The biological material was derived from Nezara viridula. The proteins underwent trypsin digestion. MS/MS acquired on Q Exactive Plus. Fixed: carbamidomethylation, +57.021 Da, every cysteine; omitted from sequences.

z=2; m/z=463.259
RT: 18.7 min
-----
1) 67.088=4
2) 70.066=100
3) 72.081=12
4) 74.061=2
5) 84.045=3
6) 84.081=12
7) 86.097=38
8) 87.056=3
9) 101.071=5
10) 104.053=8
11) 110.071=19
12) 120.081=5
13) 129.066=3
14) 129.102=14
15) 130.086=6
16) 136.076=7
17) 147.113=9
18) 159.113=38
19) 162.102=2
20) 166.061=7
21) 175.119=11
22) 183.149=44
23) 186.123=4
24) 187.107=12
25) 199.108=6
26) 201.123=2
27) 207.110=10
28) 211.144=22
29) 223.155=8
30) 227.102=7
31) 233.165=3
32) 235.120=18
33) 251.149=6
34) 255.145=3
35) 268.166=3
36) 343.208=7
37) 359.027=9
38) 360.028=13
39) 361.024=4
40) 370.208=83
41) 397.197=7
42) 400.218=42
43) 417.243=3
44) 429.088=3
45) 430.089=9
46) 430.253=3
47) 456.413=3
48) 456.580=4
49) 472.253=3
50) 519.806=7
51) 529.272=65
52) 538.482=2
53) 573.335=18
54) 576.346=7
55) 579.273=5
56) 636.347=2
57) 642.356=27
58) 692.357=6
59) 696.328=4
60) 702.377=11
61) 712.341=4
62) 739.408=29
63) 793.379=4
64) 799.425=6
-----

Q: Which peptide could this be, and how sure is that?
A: SVPLGEAPR 0.99

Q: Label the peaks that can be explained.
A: 70.066 imm. P, 72.081 imm. V, 84.045 imm. E-H2O, 86.097 imm. L/I, 159.113 a2, 175.119 y1, 183.149 internal-PL-CO, 187.107 b2, 211.144 internal-PL, 255.145 y2-NH3, 268.166 internal-PLG, 343.208 y3, 370.208 y7^2, 472.253 y4, 529.272 y5, 642.356 y6, 739.408 y7

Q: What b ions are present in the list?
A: b2.

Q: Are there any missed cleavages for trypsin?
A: None were missed.

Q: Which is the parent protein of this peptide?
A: DNA damage-binding protein 1 (NEZAVI_LOCUS2985, A0A9P0H362), residues 715 to 723.